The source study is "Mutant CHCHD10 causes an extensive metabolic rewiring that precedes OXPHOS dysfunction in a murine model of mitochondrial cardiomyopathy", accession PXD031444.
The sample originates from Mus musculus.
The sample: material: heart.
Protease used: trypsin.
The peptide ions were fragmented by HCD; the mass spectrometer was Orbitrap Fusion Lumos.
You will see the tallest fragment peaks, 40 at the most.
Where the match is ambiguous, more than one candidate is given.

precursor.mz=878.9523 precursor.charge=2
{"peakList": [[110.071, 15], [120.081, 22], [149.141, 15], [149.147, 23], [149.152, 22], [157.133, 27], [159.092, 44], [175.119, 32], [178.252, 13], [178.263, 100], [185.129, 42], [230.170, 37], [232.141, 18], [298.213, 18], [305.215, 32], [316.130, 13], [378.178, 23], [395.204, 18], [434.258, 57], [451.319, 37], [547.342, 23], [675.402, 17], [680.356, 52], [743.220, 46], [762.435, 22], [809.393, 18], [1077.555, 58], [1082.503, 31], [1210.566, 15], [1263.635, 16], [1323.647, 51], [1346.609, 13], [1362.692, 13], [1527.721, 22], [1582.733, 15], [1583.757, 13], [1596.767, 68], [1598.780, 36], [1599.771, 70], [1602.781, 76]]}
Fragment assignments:
175.119 y1
232.141 y2
395.204 y3
680.356 y5
809.393 y6
1082.503 y8
1210.566 y9
1323.647 y10
434.258 b1
547.342 b2
675.402 b3
762.435 b4
1077.555 b6
1263.635 b7
1362.692 b8
378.178 y3-NH3
159.092 imm. W
305.215 cleaved tag
Putative peptide: (tmtpro)-ELQSWEWVYGR
Estimated confidence: high
Close rivals: none close
Molecular formula: C76[13C]7H118N18[15N]2O22 | Mass error: -0.3 ppm | Matched intensity: 42% | Backbone bonds with an ion: 10 of 10 | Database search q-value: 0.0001 | From protein: Lipoyl amidotransferase LIPT1, mitochondrial (Lipt1, Q8VCM4) | Organism: Mus musculus | Precursor neutral mass: 1755.890 Da | Order not shown by the fragments: none